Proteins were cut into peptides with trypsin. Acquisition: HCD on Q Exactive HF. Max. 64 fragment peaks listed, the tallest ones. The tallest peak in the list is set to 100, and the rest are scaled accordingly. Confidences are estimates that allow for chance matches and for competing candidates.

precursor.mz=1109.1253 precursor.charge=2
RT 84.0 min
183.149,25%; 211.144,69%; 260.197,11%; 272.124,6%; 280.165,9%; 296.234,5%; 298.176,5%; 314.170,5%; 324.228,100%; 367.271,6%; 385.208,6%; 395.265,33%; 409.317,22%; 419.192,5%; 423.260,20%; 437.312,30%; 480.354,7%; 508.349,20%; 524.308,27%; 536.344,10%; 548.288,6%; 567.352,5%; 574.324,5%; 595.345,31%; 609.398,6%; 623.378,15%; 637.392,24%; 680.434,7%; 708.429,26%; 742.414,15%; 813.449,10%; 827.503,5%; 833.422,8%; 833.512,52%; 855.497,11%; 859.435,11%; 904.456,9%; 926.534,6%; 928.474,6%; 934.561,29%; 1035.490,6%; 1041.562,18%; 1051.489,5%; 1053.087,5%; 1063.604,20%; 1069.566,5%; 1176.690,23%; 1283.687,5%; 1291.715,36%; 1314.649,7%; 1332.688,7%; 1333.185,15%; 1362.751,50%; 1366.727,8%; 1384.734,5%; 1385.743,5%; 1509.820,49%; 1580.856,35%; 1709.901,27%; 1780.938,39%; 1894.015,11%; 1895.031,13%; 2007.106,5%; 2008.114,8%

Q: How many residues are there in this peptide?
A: The peptide is 20 residues long.

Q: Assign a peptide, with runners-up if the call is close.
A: IPLIAEAFADLETPLSLYLK
Est. probability: 99%

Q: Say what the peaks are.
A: 183.149 = a2 | 211.144 = b2 | 260.197 = y2 | 272.124 = internal AEA | 280.165 = internal PLS-18 | 296.234 = a3 | 298.176 = internal PLS | 314.170 = internal IAE | 324.228 = b3 | 385.208 = internal IAEA | 395.265 = internal PLIA | 409.317 = a4 | 419.192 = internal AEAF | 423.260 = y3 | 437.312 = b4 | 480.354 = a5 | 508.349 = b5 | 524.308 = internal PLIAE | 536.344 = y4 | 574.324 = internal PLSLY | 595.345 = internal PLIAEA | 609.398 = a6 | 623.378 = y5 | 637.392 = b6 | 680.434 = a7 | 708.429 = b7 | 827.503 = a8 | 833.512 = y7 | 855.497 = b8 | 926.534 = b9 | 934.561 = y8 | 1041.562 = b10 | 1063.604 = y9 | 1176.690 = y10 | 1283.687 = b12 | 1291.715 = y11 | 1362.751 = y12 | 1366.727 = b13-18 | 1384.734 = b13 | 1385.743 = b13 M+1 | 1509.820 = y13 | 1580.856 = y14 | 1709.901 = y15 | 1780.938 = y16 | 1894.015 = y17 | 1895.031 = y17 M+1 | 2007.106 = y18 | 2008.114 = y18 M+1
Looks chimeric with: IETRFPDPLM(+15.99)NPYLGFSALLMAGLDGVMNK (3+, m/z 1109.56): 548.288 = y5 | 833.422 = y8 | 859.435 = b7 | 904.456 = y9 | 1035.490 = y10 | 1069.566 = b9